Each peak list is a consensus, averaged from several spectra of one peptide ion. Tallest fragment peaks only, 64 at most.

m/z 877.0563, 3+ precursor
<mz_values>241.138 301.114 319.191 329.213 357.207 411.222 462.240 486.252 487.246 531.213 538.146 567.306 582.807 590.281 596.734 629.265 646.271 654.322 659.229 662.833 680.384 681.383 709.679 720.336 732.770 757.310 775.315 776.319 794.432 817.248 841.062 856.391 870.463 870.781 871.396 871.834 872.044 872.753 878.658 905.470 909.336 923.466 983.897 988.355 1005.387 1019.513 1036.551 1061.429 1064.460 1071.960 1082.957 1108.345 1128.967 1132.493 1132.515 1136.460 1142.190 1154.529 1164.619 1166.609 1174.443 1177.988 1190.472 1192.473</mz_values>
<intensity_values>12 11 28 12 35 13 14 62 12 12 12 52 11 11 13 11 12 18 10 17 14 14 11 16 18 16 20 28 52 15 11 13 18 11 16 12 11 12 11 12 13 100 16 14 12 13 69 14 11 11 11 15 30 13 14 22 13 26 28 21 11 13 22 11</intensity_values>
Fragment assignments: y3 at 319.191 | a4 at 329.213 | b4 at 357.207 | y8 2+ at 462.240 | b5 at 486.252 | int. C[Carbamidomethyl]QLE at 531.213 | y5 at 567.306 | y10 2+ at 582.807 | b6 at 646.271 | y11-NH3 2+ at 654.322 | y11 2+ at 662.833 | y6 at 680.384 | b7-H2O at 757.310 | b7 at 775.315 | y7 at 794.432 | y8-H2O at 905.470 | y8 at 923.466 | y16-NH3 2+ at 983.897 | b9-NH3 at 988.355 | b9 at 1005.387 | y9-NH3 at 1019.513 | y9 at 1036.551 | y10 at 1164.619 | b10-NH3 at 1174.443 | y19-NH3 2+ at 1177.988
Match: GSLVEC[Carbamidomethyl]EDN[Deamidated]WNC[Carbamidomethyl]QLENITFTAK (confidence 0.55); or GSLVEC[Carbamidomethyl]EDNWN[Deamidated]C[Carbamidomethyl]QLENITFTAK (confidence 0.40)
Localization is not certain.

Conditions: The analysed material came from Zea mays. Fragmentation by CID.